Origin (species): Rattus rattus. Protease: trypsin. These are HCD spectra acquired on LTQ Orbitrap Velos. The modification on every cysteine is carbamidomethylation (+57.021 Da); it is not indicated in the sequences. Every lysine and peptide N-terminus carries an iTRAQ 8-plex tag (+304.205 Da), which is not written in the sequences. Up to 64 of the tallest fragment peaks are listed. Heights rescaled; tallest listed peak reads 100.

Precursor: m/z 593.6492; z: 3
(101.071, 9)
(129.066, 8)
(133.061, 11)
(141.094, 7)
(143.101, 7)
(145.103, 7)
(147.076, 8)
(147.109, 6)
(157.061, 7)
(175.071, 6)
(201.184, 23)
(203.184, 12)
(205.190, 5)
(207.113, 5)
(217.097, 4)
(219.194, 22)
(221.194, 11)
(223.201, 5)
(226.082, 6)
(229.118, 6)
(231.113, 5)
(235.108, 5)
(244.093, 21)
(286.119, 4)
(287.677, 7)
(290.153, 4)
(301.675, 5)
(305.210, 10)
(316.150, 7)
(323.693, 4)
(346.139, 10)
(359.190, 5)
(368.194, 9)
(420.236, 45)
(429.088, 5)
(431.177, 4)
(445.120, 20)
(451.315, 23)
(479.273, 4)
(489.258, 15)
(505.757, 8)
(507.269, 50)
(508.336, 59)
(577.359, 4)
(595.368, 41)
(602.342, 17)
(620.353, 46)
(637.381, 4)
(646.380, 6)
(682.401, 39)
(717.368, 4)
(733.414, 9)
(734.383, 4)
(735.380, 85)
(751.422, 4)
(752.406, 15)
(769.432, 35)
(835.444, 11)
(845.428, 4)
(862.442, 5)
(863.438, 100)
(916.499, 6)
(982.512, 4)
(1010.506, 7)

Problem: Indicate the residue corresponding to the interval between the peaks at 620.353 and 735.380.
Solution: The residue matching the gap of 115.027 is aspartate (D), residue mass 115.027.

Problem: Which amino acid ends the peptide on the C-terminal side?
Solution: K (lysine).

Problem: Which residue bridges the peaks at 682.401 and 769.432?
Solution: Taking the difference yields 87.031, in agreement with serine (S), residue mass 87.032.

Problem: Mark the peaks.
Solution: 101.071 -> Imm-Q, 147.076 -> int(SS-CO), 157.061 -> int(SS-H2O), 175.071 -> int(SS), 207.113 -> int(FS-CO), 217.097 -> int(FS-H2O), 229.118 -> int(LD), 235.108 -> int(FS), 244.093 -> int(DQ), 305.210 -> whole tag, 316.150 -> int(SLD), 420.236 -> b1, 451.315 -> y1, 479.273 -> a2, 489.258 -> b2-H2O, 507.269 -> b2, 508.336 -> y2, 577.359 -> y3-H2O, 595.368 -> y3, 602.342 -> b3-H2O, 620.353 -> b3, 682.401 -> y4, 717.368 -> b4-H2O, 735.380 -> b4, 751.422 -> y5-H2O, 752.406 -> y5-NH3, 769.432 -> y5, 835.444 -> a5, 845.428 -> b5-H2O, 863.438 -> b5, 916.499 -> y6, 982.512 -> a6, 1010.506 -> b6

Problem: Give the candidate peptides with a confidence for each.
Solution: DSLDQFSSSGK, probability 99%

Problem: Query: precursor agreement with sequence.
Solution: Referenced to the computed m/z of 593.6509, the error is -2.8 ppm.

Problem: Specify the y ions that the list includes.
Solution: y1, y2, y3, y4, y5 and y6.

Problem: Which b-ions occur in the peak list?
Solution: b1, b2, b3, b4, b5 and b6.

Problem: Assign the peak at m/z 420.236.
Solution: The ion b1 gives the peak at m/z 420.236; it corresponds to the first residue (D), charge 1+.